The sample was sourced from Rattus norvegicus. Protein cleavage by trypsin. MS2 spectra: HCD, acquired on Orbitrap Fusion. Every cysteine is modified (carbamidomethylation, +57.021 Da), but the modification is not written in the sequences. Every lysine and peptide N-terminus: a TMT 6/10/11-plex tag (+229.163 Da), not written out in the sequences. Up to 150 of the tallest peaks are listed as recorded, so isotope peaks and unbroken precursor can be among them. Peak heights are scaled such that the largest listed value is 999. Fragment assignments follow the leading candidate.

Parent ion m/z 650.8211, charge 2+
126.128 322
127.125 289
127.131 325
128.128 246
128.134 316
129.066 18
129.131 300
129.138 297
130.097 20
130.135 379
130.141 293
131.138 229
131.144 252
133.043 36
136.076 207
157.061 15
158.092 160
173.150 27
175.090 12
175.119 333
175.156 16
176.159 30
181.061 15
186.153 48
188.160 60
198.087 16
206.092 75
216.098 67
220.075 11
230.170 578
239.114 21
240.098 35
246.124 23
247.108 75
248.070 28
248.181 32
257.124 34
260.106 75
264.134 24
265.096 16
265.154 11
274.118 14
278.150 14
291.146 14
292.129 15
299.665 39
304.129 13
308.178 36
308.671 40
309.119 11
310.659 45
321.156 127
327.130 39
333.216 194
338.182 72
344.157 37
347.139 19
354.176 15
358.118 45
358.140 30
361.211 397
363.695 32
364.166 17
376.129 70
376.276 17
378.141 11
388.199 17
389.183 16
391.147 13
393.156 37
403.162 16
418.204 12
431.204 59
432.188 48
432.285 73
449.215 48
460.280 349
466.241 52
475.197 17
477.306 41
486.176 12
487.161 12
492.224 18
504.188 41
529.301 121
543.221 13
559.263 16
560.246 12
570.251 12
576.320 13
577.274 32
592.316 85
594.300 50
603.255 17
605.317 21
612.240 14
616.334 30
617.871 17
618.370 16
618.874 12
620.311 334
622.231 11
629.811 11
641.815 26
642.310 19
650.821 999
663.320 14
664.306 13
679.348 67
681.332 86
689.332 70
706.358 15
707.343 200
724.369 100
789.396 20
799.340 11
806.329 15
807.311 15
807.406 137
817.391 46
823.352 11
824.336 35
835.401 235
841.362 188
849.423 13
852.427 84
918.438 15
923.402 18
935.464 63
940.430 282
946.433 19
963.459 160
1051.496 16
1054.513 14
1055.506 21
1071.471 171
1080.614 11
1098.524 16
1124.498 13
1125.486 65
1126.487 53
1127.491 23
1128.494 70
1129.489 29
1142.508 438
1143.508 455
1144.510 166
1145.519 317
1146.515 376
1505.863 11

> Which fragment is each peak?
prec²⁺ at 650.821, tag ion at 230.170, b1 at 361.211, reporter at 130.135, b2 at 460.280, b3 at 620.311, y1 at 175.119, reporter at 127.131, reporter at 126.128, reporter at 128.134, reporter at 129.131, reporter at 129.138, reporter at 130.141, reporter at 127.125, y7 at 940.430, reporter at 131.144, reporter at 128.128, b5 at 835.401, reporter at 131.138, immonium Y at 136.076, b4 at 707.343, a1 at 333.216, y6 at 841.362, y1-NH3 at 158.092, b6 at 963.459, a5 at 807.406, y2-NH3 at 321.156, y5 at 681.332, a3 at 592.316, internal VC at 260.106, a2 at 432.285, y2 at 338.182, internal CSQ at 376.129, b4-H2O at 689.332, a4 at 679.348, internal SQ at 216.098, a6 at 935.464, y3 at 466.241, y4 at 594.300, y3-NH3 at 449.215, b5-H2O at 817.391, internal CSQ-H2O at 358.118, internal CSQQ at 504.188, internal SQQ at 344.157, immonium C(cam) at 133.043, y6-NH3 at 824.336, internal QQ at 257.124, y4-NH3 at 577.274, internal CS at 248.070, prec-H2O²⁺ at 641.815, internal QY-CO at 264.134, b6-NH3 at 946.433, internal VCS at 347.139, y7-NH3 at 923.402, internal VCSQ at 475.197, internal SQ-H2O at 198.087, internal QY at 292.129, y5-H2O at 663.320, y5-NH3 at 664.306, internal CS-CO at 220.075, y6-H2O at 823.352

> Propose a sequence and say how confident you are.
MVCSQQYR - secure, 99%

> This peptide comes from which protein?
Inverted formin 2 (Inf2, A0ABK0LVR6), residues 195 to 202 (other genes whose proteins hold it: 1).

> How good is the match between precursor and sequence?
We calculate m/z 650.8206, so the error is +0.8 ppm.